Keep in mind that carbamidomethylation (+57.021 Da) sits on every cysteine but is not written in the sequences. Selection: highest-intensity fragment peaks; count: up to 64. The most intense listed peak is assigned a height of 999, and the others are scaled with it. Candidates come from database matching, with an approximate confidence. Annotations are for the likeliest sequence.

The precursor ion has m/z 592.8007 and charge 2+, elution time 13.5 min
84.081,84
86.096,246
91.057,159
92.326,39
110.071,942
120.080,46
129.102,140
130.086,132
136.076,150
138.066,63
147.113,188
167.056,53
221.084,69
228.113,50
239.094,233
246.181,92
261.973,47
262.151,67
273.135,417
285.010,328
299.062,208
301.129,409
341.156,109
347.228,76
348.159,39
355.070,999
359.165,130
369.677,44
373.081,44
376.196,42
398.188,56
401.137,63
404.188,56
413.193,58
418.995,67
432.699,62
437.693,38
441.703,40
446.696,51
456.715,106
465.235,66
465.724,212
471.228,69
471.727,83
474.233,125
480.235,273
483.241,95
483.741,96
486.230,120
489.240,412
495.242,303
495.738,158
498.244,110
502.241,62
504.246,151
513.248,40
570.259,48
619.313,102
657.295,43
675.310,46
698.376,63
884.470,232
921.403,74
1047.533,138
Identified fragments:
147.113,y_1
246.181,y_2
347.228,y_3
698.376,y_6
884.470,y_8
1047.533,y_9
301.129,b_2
675.310,b_6
129.102,y_1-18
130.086,y_1-17
657.295,b_6-18
921.403,b_8-18
273.135,a_2
465.235,int TYTV
84.081,Imm-K-17
110.071,Imm-H
136.076,Imm-Y
Best candidate: HYSVSTYTVK, 0.99
Molecular formula: C54H81N13O17 | Theoretical neutral mass: 1183.5873 Da | Precursor mass error: -0.4 ppm | Share of listed intensity explained: 35% | Cleavages seen: 7 of 9 | Order not fixed by the main ion series: S3-V4, S5-T6

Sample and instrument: Apoplastic fluid or o-chlorophenol-extracted culture medium proteins (or gel pieces) reduced with TCEP, alkylated, Lys-C/trypsin digested, C18 desalted; flagellin digests extracted without trypsin. Nano-LC C18, Q Exactive DDA, HCD top10. Conditions of this sample: organism: Arabidopsis thaliana; strain: Columbia; material: native 2D gel piece of submerged culture medium; genotype: wild type; medium: B5 liquid medium with 1% sucrose; extract: in-gel Lys-C/trypsin digest; in-gel activity: highest active spot. Proteolysis: trypsin. How were the spectra acquired? On Q Exactive, using HCD.